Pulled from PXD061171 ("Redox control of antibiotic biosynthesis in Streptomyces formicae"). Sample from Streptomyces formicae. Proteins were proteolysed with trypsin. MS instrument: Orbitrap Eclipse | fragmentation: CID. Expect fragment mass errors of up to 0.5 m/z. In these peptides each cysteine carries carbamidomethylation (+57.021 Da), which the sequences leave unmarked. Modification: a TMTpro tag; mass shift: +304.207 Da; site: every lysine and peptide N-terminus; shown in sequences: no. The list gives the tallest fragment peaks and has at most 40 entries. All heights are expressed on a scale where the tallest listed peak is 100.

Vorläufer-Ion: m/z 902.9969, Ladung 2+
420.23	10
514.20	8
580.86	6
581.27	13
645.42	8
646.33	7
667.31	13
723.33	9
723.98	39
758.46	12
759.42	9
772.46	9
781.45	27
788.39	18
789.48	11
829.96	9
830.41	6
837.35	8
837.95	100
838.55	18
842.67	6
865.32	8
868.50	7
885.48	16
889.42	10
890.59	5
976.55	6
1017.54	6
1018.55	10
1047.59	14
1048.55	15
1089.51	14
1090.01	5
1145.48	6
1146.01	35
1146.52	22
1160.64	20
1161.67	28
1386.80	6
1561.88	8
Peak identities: 645.42 -> y6, 758.46 -> y7, 1017.54 -> y10, 420.23 -> b1, 788.39 -> b5, 889.42 -> b6, 976.55 -> b7, 1047.59 -> b8, 1160.64 -> b9, 789.48 -> b5 isotope, 890.59 -> b6 isotope
Assignment: DPATVTSALGDLDLL (confidence 90%)
Modifications: only the fixed ones; Molecular formula: C73[13C]7H134N16[15N]2O28; Theoretical neutral mass: 1803.9791 Da; Share of listed intensity explained: 21%; Cleavages seen: 6 of 14; Observed mass: 1803.979 Da; Cleavage: one end was not made by the enzyme; Residues the ladder does not order: P2-V5, G10-L15